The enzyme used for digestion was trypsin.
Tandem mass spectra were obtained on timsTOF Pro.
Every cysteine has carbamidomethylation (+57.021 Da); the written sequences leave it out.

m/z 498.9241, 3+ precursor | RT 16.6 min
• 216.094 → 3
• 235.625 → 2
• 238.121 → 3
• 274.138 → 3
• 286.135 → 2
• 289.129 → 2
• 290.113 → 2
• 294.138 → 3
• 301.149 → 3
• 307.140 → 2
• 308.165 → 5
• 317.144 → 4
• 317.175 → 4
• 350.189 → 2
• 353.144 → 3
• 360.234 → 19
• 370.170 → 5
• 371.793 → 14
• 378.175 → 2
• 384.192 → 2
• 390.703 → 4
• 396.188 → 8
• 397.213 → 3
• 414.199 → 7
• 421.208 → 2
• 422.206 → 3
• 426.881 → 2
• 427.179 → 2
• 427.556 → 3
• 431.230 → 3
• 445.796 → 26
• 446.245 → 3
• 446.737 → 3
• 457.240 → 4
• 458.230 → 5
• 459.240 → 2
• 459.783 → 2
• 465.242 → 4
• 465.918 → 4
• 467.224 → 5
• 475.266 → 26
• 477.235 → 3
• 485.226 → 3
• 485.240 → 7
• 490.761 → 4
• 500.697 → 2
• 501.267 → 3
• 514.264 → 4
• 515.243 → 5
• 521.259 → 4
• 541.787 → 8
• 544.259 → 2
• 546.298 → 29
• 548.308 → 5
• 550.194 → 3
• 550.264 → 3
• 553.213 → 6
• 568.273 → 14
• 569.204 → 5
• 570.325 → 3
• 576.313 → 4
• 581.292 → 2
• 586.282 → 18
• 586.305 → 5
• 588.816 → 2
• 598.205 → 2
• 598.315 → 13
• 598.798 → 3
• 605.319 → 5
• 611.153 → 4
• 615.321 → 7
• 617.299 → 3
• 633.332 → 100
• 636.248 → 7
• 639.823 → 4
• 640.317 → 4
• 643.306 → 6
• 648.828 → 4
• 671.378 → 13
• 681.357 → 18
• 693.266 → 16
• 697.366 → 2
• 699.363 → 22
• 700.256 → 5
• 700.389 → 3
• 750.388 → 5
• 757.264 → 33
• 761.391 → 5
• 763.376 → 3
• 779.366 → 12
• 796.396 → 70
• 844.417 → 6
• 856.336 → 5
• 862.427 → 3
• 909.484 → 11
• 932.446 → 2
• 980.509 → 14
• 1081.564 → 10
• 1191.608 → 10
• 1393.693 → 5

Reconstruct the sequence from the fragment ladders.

Neutral precursor mass: 1493.750 Da, from m/z 498.9241 at charge 3+.

Start at 19.018 (water plus a proton) and follow the y series from the C-terminus:
y? 360.234: +341.216 = a gap, left open
y? 475.266: +115.032 = D
y? 546.298: +71.032 = A
y? 633.332: +87.034 = S
y? 796.396: +163.064 = Y
y? 909.484: +113.088 = L/I
y? 980.509: +71.025 = A
y? 1081.564: +101.055 = T
y? 1393.693: +312.129 = a gap, left open
What remains between the final y ion and the whole peptide (MH+)? 101.06 = T

The b ions, taken from the N-terminus, build up from a proton (1.007):
b? 286.135: +285.128 = a gap, perhaps E + R
b? 414.199: +128.064 = Q
b? 515.243: +101.044 = T
b? 586.282: +71.039 = A
b? 699.363: +113.081 = L/I
b? 862.427: +163.064 = Y

The complement of y 1393.693 lies 184.06 from b 286.135: a gap, left open

What the steps support is T<gap 184.06>QTALYSAD<gap 341.216>; they leave the rest open. I and L are not distinguished.

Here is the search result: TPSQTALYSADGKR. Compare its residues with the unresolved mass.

184.06: PS, 184.085 by calculation
341.216: GKR, 341.218 by calculation
Total: 1493.747 Da calculated, 1493.750 Da from the precursor.

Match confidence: 0.99
Annotated peaks:
360.234,y3
475.266,y4
546.298,y5
633.332,y6
317.175,y6^2+
796.396,y7
909.484,y8
980.509,y9
490.761,y9^2+
1081.564,y10
605.319,y11^2+
648.828,y12^2+
1393.693,y13
697.366,y13^2+
465.242,y13^3+
286.135,b3
414.199,b4
515.243,b5
586.282,b6
699.363,b7
862.427,b8
458.230,y4-NH3
615.321,y6-H2O
308.165,y6-H2O^2+
779.366,y7-NH3
446.245,y8-H2O^2+
446.737,y8-NH3^2+
1191.608,y11-H2O
639.823,y12-H2O^2+
640.317,y12-NH3^2+
396.188,b4-H2O
568.273,b6-H2O
681.357,b7-H2O
844.417,b8-H2O
932.446,b9-NH3
301.149,internal QTA
317.144,internal SQT
598.315,internal PSQTAL